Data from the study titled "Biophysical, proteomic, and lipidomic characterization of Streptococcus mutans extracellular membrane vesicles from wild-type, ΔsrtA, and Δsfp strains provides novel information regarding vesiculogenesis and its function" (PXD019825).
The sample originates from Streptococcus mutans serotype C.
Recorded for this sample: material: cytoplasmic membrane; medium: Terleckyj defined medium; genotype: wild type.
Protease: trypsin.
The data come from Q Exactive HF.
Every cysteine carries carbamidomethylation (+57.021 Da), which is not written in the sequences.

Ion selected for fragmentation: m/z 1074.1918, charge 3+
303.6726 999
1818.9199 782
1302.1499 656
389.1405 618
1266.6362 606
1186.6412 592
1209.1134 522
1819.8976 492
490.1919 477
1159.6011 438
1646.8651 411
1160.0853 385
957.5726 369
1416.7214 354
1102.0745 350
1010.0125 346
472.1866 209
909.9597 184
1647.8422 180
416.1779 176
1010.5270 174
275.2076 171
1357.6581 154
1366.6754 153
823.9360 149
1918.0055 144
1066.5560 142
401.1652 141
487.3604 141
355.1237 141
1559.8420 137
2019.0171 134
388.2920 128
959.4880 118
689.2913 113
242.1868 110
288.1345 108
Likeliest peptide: SDWTQADVDALTVGDSSTGKGGDNLNEVLKK (confidence 0.99)
PTMs: none; Formula: C135H218N38O53; Calculated monoisotopic mass: 3219.5531 Da; Precursor error: +0.1 ppm; Matched intensity: 78%; Species: Streptococcus mutans
Peak assignments: 1818.9199 = y18 | 1302.1499 = y26++ | 389.1405 = b3 | 1266.6362 = y25++ | 1186.6412 = y11 | 1209.1134 = y24++ | 490.1919 = b4 | 1159.6011 = y23++ | 1646.8651 = y16 | 957.5726 = y8 | 1416.7214 = y28++ | 1102.0745 = y22++ | 1010.0125 = y20++ | 472.1866 = b4-H2O | 909.9597 = y18++ | 416.1779 = int TQAD | 275.2076 = y2 | 1357.6581 = y27-NH3++ | 823.9360 = y16++ | 1918.0055 = y19 | 1066.5560 = y21++ | 401.1652 = int ADVD | 487.3604 = y4 | 1559.8420 = y15 | 2019.0171 = y20 | 388.2920 = y3 | 959.4880 = y19++ | 689.2913 = b6 | 242.1868 = int LK | 288.1345 = int WT